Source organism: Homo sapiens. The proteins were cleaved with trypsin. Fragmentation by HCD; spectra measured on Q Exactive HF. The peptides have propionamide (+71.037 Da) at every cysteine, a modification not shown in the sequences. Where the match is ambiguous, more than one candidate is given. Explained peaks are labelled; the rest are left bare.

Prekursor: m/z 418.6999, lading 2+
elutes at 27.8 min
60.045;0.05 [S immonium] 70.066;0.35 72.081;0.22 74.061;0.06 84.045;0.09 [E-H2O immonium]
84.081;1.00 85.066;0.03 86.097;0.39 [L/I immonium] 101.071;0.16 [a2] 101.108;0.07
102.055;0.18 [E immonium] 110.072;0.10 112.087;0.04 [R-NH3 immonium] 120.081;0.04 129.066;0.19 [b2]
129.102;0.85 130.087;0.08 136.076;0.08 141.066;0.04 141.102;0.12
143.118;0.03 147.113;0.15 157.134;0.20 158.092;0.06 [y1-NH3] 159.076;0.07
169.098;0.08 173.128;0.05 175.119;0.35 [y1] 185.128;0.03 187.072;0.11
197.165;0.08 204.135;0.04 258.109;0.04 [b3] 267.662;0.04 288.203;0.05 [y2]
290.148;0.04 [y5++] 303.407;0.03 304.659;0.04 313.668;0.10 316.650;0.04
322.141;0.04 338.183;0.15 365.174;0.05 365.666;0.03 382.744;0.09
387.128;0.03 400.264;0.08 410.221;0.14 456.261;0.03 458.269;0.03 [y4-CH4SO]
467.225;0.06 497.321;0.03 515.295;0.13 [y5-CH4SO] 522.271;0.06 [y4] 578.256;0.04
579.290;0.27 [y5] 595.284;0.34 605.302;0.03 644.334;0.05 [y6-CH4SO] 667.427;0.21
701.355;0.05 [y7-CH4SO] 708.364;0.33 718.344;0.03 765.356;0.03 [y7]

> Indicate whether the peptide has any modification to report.
Yes, this peptide carries oxidation on M6.

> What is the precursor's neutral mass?
From (m/z − 1.00728) × 2 we get 835.385 Da.

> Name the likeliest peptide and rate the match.
AGEGSM(+15.99)LR, 0.99

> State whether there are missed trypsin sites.
It has none.